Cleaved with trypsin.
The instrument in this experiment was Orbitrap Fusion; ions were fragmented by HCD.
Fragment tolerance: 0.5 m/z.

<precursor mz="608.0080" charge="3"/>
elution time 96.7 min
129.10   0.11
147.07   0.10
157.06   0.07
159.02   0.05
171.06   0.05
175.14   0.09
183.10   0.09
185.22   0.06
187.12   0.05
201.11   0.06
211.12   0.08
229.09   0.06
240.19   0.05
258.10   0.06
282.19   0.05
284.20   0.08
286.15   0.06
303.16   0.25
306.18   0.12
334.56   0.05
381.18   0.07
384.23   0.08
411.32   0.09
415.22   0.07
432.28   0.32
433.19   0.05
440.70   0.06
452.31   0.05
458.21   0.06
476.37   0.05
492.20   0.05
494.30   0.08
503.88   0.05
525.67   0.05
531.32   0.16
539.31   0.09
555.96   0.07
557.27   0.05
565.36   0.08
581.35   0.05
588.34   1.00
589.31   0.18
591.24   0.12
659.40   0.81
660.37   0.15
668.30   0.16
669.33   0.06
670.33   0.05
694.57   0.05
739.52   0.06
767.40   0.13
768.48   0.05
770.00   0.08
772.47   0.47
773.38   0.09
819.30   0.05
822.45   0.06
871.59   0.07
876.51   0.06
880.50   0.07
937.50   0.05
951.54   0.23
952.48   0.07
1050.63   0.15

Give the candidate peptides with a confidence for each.
1) LGIPIAEQEVLAGVEGAR, probability 99%

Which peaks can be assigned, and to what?
175.14: y1
303.16: y3
432.28: y4
531.32: y5
588.34: y6
659.40: y7
772.47: y8
871.59: y9
770.00: y15²⁺
171.06: b2
284.20: b3
381.18: b4
494.30: b5
565.36: b6
694.57: b7
822.45: b8
951.54: b9
1050.63: b10
286.15: y3-NH3
415.22: y4-NH3
433.19: y4 M+1
589.31: y6 M+1
660.37: y7 M+1
773.38: y8 M+1
952.48: b9 M+1

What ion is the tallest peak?
Identity of m/z 588.34: y6 - the last 6 residues (GVEGAR), charge 1+.